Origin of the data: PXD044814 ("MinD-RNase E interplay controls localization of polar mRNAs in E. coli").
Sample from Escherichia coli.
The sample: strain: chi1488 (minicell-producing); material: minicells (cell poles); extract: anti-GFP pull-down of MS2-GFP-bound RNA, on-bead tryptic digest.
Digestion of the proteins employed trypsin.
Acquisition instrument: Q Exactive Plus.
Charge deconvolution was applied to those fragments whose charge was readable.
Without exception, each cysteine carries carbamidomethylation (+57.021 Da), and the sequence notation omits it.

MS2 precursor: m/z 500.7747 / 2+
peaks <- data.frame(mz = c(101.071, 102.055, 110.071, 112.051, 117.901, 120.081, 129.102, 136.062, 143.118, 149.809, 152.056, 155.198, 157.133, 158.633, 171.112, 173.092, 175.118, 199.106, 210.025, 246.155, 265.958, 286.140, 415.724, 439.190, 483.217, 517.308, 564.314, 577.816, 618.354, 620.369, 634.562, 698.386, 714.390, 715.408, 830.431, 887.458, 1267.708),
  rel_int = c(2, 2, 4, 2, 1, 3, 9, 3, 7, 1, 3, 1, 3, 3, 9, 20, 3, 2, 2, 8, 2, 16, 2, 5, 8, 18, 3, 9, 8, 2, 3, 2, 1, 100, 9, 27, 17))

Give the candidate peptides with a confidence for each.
{"IGDQVVDVR": "98%"}

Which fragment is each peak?
  175.118 y1
  715.408 y6
  830.431 y7
  415.724 y7++
  887.458 y8
  171.112 b2
  286.140 b3
  698.386 y6-NH3
  143.118 a2
  101.071 immonium Q

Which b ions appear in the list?
b2 and b3.